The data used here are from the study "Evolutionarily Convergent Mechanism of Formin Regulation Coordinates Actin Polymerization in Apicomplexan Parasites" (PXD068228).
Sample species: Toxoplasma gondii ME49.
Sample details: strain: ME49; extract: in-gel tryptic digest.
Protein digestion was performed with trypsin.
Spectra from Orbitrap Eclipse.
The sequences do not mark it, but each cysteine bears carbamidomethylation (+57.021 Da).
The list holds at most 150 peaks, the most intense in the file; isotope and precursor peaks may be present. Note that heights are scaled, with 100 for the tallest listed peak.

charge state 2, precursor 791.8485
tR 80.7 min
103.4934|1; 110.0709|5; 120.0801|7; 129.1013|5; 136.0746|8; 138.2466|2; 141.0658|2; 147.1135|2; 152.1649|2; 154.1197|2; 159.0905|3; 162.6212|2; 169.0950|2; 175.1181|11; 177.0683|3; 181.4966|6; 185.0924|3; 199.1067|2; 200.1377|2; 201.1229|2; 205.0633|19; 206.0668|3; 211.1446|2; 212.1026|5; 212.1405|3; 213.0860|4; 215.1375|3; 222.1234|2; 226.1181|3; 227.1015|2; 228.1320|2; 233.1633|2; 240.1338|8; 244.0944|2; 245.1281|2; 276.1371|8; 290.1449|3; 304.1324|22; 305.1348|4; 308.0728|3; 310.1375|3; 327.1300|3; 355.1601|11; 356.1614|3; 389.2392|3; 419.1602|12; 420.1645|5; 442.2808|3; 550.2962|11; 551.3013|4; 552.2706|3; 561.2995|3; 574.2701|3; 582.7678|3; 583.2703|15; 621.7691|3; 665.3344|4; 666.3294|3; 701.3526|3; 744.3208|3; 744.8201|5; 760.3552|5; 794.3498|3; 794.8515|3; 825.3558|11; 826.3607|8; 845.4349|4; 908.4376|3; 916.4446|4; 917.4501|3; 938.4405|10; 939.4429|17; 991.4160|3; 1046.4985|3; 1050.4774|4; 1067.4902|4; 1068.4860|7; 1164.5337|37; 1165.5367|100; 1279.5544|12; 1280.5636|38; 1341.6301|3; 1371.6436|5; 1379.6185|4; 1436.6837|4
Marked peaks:
175.1181: y1
290.1449: y2
550.2962: y4
665.3344: y5
825.3558: y6
938.4405: y7
1067.4902: y8
1164.5337: y9
582.7678: y9++
1279.5544: y10
205.0633: b2
304.1324: b3
419.1602: b4
141.0658: b2-CH4SO
240.1338: b3-CH4SO
355.1601: b4-CH4SO
177.0683: a2
276.1371: a3
120.0801: Imm-F
206.0668: b2 M+1
305.1348: b3 M+1
356.1614: b4-CH4SO M+1
420.1645: b4 M+1
551.3013: y4 M+1
826.3607: y6 M+1
First choice: M(ox)GVDPELCDFIDR, 0.99
PTMs: oxidation on M1; Formula: C66H103N17O24S2; Theoretical neutral mass: 1581.6803 Da; Precursor mass error: +1.3 ppm; Intensity explained: 39%; Bonds covered: 10 of 12; Observed mass: 1581.682 Da